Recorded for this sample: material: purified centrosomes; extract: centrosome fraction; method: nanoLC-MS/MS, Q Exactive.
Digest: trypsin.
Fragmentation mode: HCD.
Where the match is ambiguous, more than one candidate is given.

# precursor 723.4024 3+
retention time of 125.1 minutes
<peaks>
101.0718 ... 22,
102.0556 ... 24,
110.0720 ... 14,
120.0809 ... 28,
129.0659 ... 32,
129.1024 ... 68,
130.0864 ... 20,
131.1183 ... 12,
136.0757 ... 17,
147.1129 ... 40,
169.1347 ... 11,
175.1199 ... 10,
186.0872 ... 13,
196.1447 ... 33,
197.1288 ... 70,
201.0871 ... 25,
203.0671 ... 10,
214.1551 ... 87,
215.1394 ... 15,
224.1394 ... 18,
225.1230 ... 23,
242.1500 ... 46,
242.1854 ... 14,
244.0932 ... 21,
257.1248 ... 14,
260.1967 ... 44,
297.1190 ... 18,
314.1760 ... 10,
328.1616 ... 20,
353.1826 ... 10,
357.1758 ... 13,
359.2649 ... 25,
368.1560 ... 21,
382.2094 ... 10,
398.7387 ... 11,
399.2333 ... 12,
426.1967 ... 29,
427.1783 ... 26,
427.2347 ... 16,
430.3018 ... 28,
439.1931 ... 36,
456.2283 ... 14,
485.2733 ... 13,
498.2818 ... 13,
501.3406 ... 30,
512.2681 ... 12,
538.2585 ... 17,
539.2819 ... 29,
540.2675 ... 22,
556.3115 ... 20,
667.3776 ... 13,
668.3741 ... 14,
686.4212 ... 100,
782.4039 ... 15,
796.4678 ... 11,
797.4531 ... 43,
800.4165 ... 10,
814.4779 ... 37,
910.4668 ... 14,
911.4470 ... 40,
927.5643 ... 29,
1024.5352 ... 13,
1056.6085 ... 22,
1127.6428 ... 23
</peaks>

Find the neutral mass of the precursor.
2167.185 Da, found by subtracting 1.00728 from the m/z and multiplying the difference by 3.

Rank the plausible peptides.
QISDLKNEIAELQGQAAVLK
Certainty: 0.99

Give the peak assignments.
101.0718 = a(1), 102.0556 = immonium E, 129.1024 = y(1)-H2O, 130.0864 = y(1)-NH3, 147.1129 = y(1), 186.0872 = internal-QG, 201.0871 = internal-AE, 203.0671 = internal-SD, 214.1551 = a(2), 224.1394 = b(2)-H2O, 225.1230 = b(2)-NH3, 242.1500 = b(2), 242.1854 = y(2)-H2O, 244.0932 = internal-NE, 257.1248 = internal-GQA, 260.1967 = y(2), 328.1616 = internal-GQAA, 357.1758 = internal-NEI, 359.2649 = y(3), 399.2333 = y(8)-NH3++, 426.1967 = b(4)-H2O, 427.1783 = b(4)-NH3, 430.3018 = y(4), 456.2283 = b(8)-NH3++, 485.2733 = internal-LKNE, 501.3406 = y(5), 539.2819 = b(5)-H2O, 540.2675 = b(5)-NH3, 667.3776 = b(6)-H2O, 686.4212 = y(7), 782.4039 = b(7)-NH3, 797.4531 = y(8)-NH3, 814.4779 = y(8), 910.4668 = b(8)-H2O, 911.4470 = b(8)-NH3, 927.5643 = y(9), 1024.5352 = b(9)-NH3, 1056.6085 = y(10), 1127.6428 = y(11)

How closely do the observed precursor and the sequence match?
The expected m/z is 723.4022, making the error +0.2 ppm.

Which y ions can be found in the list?
y1, y2, y3, y4, y5, y7, y8, y9, y10 and y11.

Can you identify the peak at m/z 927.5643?
The ion y(9) accounts for m/z 927.5643: the last 9 residues (LQGQAAVLK), charge 1+.

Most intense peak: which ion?
The identity of the m/z 686.4212 peak is y(7): the last 7 residues (GQAAVLK), charge 1+.